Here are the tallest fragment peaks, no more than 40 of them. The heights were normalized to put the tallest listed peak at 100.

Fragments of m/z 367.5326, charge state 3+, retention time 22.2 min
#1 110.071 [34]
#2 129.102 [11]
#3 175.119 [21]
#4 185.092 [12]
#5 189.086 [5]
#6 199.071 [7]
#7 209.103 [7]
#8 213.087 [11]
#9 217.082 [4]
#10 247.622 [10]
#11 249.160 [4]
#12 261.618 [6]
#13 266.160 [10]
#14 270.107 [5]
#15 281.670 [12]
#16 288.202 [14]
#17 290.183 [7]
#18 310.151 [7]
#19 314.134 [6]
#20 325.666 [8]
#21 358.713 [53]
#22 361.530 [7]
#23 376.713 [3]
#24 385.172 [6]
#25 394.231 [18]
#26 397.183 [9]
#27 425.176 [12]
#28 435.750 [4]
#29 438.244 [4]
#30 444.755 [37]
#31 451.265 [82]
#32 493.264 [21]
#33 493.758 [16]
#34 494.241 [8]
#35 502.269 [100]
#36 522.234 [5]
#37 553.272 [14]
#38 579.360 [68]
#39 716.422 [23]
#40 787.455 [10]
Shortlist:
- PDTAHKYLR (0.99)
Cleavages seen: 8 of 8 | Precursor neutral mass: 1099.576 Da
Fragment ions: 175.119 -> y1 | 288.202 -> y2 | 451.265 -> y3 | 579.360 -> y4 | 290.183 -> y4(2+) | 716.422 -> y5 | 358.713 -> y5(2+) | 787.455 -> y6 | 394.231 -> y6(2+) | 444.755 -> y7(2+) | 502.269 -> y8(2+) | 213.087 -> b2 | 314.134 -> b3 | 385.172 -> b4 | 522.234 -> b5 | 261.618 -> b5(2+) | 325.666 -> b6(2+) | 281.670 -> y4-17(2+) | 435.750 -> y7-18(2+) | 493.264 -> y8-18(2+) | 493.758 -> y8-17(2+) | 185.092 -> a2 | 361.530 -> precursor-18(3+) | 189.086 -> internal-DT-28 | 199.071 -> internal-DT-18 | 209.103 -> internal-AH | 217.082 -> internal-DT | 266.160 -> internal-HK | 310.151 -> internal-TAH | 425.176 -> internal-DTAH | 438.244 -> internal-TAHK | 110.071 -> imm. H

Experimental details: organism=Homo sapiens. Fragmentation type: HCD.